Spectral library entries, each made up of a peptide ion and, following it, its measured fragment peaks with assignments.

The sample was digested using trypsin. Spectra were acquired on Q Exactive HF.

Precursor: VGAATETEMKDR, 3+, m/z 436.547
155.081: I = 32 internal AT-H2O | 157.097: I = 40 b2 | 167.081: I = 4 | 173.092: I = 6 internal AT |
175.118: I = 45 y1 | 183.111: I = 5 | 185.091: I = 4 | 200.102: I = 19 internal GAA |
203.102: I = 18 internal TE-CO | 228.135: I = 5 b3 | 231.097: I = 31 internal TE | 283.138: I = 8 |
290.145: I = 9 y2 | 390.186: I = 17 y6(2+) | 418.239: I = 27 y3 | 445.704: I = 9 y7-H2O(2+) |
455.210: I = 6 | 505.232: I = 37 y8(2+) | 531.744: I = 18 y9-H2O(2+) | 540.751: I = 32 y9(2+) |
549.279: I = 42 y4 | 576.271: I = 11 y10(2+) | 604.778: I = 31 y11(2+) | 661.291: I = 6 y5-NH3 |
678.322: I = 39 y5 | 779.370: I = 100 y6 | 908.409: I = 53 y7 | 1009.458: I = 37 y8 |
1080.498: I = 16 y9
Estimated probability: 0.99